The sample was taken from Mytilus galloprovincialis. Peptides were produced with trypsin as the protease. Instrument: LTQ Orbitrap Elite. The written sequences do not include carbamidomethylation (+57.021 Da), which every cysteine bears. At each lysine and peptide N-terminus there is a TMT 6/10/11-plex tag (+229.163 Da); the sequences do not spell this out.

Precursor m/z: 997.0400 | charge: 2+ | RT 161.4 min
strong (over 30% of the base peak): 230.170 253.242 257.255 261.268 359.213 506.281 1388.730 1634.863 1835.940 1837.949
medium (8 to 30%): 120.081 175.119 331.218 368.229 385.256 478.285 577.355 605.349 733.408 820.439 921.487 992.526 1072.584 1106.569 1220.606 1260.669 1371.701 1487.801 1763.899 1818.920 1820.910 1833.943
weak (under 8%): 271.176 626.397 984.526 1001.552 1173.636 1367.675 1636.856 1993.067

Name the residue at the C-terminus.
Residue: arginine (R).

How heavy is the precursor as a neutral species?
With 1.00728 as the proton mass, (m/z − 1.00728) × 2 = 1992.065 Da.

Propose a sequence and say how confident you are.
EFVQSTANNFLQPLR (confidence 99%)

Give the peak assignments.
120.081 = Imm-F, 175.119 = y1, 230.170 = cleaved tag, 271.176 = y2-NH3, 331.218 = a1, 359.213 = b1, 368.229 = y3-NH3, 385.256 = y3, 478.285 = a2, 506.281 = b2, 577.355 = a3, 605.349 = b3, 626.397 = y5, 733.408 = b4, 820.439 = b5, 921.487 = b6, 984.526 = y8-NH3, 992.526 = b7, 1001.552 = y8, 1072.584 = y9, 1106.569 = b8, 1173.636 = y10, 1220.606 = b9, 1260.669 = y11, 1367.675 = b10, 1371.701 = y12-NH3, 1388.730 = y12, 1487.801 = y13, 1634.863 = y14, 1993.067 = p

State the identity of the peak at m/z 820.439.
For m/z 820.439, the assignment is b5: the first 5 residues (EFVQS), charge 1+.

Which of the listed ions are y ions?
y1, y3, y5, y8, y9, y10, y11, y12, y13 and y14.

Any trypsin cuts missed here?
The peptide contains none.